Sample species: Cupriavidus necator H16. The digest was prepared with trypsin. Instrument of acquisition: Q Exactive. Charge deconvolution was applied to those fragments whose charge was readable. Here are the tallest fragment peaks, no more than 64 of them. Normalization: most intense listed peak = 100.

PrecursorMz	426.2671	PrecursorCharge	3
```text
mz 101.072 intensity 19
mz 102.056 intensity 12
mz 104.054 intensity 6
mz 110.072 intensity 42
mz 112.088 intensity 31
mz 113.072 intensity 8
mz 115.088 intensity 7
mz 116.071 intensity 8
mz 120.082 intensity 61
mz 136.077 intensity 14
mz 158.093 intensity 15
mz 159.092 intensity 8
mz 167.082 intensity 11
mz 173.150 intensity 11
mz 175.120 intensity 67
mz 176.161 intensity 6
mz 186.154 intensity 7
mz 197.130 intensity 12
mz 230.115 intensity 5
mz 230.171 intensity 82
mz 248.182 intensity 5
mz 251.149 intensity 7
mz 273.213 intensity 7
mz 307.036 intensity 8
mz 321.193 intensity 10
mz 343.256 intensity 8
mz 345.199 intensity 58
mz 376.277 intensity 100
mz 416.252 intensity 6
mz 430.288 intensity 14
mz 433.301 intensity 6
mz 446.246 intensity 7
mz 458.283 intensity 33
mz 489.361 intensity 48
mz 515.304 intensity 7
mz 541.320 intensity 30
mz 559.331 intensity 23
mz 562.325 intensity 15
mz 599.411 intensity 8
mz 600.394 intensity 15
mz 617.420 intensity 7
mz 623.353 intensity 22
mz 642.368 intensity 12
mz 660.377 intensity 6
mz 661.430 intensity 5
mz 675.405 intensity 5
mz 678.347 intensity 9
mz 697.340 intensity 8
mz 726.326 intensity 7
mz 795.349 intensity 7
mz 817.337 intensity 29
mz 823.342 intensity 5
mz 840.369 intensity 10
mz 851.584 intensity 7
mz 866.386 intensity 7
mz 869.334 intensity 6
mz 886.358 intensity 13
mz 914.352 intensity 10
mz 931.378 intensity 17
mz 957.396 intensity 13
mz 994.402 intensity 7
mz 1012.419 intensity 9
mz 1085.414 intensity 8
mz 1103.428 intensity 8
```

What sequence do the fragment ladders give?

Precursor at m/z 426.2671 and 3+, hence neutral mass 1275.779 Da.

For the y series, read from the C-terminus and start from water plus a proton (19.018):
y1 376.277: +357.259 = K(+229.16)
y2 489.361: +113.084 = L/I
y3 617.420: +128.059 = Q
From the last y ion up to MH+: 659.37 = an open gap

b series | from N-terminus | start H+ (1.007):
b1 345.199: +344.192 = D with the terminal +229.16
b2 458.283: +113.084 = L/I
b3 559.331: +101.048 = T
b4 660.377: +101.046 = T
Remaining mass between the last b ion and MH+ - H2O: 598.40 = an open gap

The peptide assignment is (tmt)-DLTTQLK(tmt), for which the calculated mass is 1275.780 Da. The ladders do not distinguish L from I.

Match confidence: 99%
Interpreted peaks:
| m/z | ion |
|---|---|
| 376.28 | y_1 |
| 230.17 | intact tag |
| 345.20 | b_1 |
| 489.36 | y_2 |
| 458.28 | b_2 |
| 541.32 | b_3-H2O |
| 559.33 | b_3 |
| 101.07 | imm. Q |
| 600.39 | y_3-NH3 |
| 430.29 | a_2 |
| 642.37 | b_4-H2O |
| 599.41 | y_3-H2O |
| 617.42 | y_3 |
| 660.38 | b_4 |